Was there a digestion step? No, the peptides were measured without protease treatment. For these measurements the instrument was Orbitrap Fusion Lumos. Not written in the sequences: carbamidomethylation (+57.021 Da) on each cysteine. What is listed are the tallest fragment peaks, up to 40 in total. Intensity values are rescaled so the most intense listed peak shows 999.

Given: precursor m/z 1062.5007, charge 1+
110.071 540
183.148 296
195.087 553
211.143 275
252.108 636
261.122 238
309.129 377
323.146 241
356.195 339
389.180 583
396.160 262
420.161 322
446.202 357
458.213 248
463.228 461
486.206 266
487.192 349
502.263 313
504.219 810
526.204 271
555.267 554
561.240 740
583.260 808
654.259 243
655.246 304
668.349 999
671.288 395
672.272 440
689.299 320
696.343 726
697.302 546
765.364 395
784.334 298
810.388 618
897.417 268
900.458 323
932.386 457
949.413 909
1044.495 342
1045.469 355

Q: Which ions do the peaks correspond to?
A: 504.219 (y4); 561.240 (y5); 689.299 (y6); 949.413 (y8); 211.143 (b2); 502.263 (b4); 696.343 (b6); 810.388 (b7); 897.417 (b8); 486.206 (y4-H2O); 487.192 (y4-NH3); 671.288 (y6-H2O); 672.272 (y6-NH3); 932.386 (y8-NH3); 183.148 (a2); 668.349 (a6); 1044.495 (precursor-H2O); 1045.469 (precursor-NH3); 195.087 (int(GH)); 252.108 (int(HN)); 261.122 (int(PY)); 309.129 (int(GHN)); 323.146 (int(QGH)); 389.180 (int(PYQ)); 396.160 (int(GHNS)); 446.202 (int(PYQG)); 583.260 (int(PYQGH)); 697.302 (int(PYQGHN)); 110.071 (imm H)

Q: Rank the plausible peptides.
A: LPYQGHNSF
Chance of being right: 99%